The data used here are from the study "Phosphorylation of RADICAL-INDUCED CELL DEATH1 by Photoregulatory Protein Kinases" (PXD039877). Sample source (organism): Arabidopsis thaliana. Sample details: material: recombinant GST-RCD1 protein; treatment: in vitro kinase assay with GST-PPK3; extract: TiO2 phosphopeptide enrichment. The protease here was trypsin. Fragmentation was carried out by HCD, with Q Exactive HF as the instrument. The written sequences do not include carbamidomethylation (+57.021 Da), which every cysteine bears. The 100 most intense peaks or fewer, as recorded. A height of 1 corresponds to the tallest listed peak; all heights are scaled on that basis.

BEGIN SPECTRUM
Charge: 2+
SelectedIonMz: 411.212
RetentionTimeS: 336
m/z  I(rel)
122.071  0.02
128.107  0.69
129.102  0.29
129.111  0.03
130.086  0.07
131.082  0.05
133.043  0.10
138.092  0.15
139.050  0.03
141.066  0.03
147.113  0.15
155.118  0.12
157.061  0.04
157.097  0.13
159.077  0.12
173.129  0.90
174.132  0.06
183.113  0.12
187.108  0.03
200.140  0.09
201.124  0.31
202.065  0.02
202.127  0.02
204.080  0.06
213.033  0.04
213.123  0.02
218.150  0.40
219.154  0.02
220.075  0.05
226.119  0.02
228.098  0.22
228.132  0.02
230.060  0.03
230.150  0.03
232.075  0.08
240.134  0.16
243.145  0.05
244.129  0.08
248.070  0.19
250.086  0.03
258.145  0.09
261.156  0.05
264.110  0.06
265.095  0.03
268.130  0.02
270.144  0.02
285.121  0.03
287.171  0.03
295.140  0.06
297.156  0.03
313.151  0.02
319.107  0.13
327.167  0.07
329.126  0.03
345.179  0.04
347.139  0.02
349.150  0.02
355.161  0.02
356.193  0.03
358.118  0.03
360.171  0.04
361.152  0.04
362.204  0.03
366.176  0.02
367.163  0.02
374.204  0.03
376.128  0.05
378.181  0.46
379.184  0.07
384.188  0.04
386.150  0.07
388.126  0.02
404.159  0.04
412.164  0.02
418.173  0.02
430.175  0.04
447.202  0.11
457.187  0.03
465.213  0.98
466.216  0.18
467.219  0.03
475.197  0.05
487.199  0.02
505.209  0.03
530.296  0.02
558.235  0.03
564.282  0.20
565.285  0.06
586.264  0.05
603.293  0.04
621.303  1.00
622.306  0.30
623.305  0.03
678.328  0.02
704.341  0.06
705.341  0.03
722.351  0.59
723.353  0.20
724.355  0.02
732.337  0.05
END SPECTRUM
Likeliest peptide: VTGVSCAK [99%]
PTMs: only the fixed ones
Formula: C33H60N10O12S
Theoretical neutral mass: 820.4113 Da
Backbone bonds with an ion: 7 of 7
Peptide ends: one end was not made by the enzyme
Order not shown by the fragments: none
Fragment ions:
  129.102 y1-H2O
  130.086 y1-NH3
  131.082 internal TG-CO
  133.043 imm(C(cam))
  141.066 internal TG-H2O
  147.113 y1
  157.097 internal GV
  159.077 internal TG
  173.129 a2
  174.132 a2 M+1
  183.113 b2-H2O
  187.108 internal VS
  200.140 y2-H2O
  201.124 b2
  202.127 b2 M+1
  204.080 internal CA-CO
  218.150 y2
  219.154 y2 M+1
  220.075 internal SC-CO
  226.119 internal GVS-H2O
  230.060 internal SC-H2O
  230.150 a3
  232.075 internal CA
  240.134 b3-H2O
  244.129 internal GVS
  248.070 internal SC
  258.145 b3
  319.107 internal SCA
  329.126 internal VSC-H2O
  345.179 internal TGVS
  347.139 internal VSC
  360.171 y3-H2O
  361.152 y3-NH3
  378.181 y3
  379.184 y3 M+1
  404.159 internal GVSC
  418.173 internal VSCA
  447.202 y4-H2O
  465.213 y4
  466.216 y4 M+1
  467.219 y4 M+2
  564.282 y5
  565.285 y5 M+1
  586.264 b6-H2O
  603.293 y6-H2O
  621.303 y6
  622.306 y6 M+1
  623.305 y6 M+2
  704.341 y7-H2O
  705.341 y7-H2O M+1
  722.351 y7
  723.353 y7 M+1
  724.355 y7 M+2